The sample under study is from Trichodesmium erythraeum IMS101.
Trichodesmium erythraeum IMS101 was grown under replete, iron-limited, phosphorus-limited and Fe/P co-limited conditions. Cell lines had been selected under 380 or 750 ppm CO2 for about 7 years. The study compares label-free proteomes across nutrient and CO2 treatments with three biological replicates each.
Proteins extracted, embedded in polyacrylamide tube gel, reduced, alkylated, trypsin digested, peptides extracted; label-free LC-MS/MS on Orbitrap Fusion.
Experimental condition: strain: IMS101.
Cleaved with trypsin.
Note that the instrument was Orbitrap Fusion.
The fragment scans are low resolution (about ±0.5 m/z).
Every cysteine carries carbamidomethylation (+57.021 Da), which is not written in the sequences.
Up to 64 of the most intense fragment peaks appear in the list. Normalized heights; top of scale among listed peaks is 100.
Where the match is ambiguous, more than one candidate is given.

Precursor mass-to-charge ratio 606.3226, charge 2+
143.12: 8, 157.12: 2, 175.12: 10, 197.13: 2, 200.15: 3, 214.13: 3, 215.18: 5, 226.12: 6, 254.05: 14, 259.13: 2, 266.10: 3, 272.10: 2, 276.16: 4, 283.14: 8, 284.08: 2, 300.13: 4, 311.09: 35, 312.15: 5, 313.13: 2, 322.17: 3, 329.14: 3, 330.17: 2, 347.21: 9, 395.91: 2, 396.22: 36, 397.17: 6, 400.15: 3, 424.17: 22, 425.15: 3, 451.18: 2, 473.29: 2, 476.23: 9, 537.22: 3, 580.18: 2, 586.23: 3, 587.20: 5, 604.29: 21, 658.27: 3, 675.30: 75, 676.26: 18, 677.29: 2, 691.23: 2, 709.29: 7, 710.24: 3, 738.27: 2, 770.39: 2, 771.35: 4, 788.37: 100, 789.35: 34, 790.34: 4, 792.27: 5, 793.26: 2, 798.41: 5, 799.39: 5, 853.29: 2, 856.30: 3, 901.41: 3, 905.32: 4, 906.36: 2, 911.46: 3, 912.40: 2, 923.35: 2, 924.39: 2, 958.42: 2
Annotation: 157.12 (y1-H2O), 175.12 (y1), 226.12 (a3), 254.05 (b3), 259.13 (y2-NH3), 276.16 (y2), 283.14 (a4), 311.09 (b4), 347.21 (y3), 396.22 (a5), 424.17 (b5), 425.15 (b5 iso1), 476.23 (y4), 537.22 (b6), 586.23 (y5-H2O), 587.20 (y5-NH3), 604.29 (y5), 658.27 (y6-NH3), 675.30 (y6), 676.26 (y6 iso1), 770.39 (y7-H2O), 771.35 (y7-NH3), 788.37 (y7), 789.35 (y7 iso1), 901.41 (y8), 958.42 (y9)
Putative peptide: [Gln->pyro-Glu]-QAAGIIAQEATR, 99%
PTMs: cyclisation to pyroglutamate on the N-terminus; Chemical formula: C51H86N16O18; Calculated mass: 1210.6306 Da; Mass error: +0.0 ppm; Source protein: Small ribosomal subunit protein uS2 (rpsB, Q116Q2); Position in protein: 75-86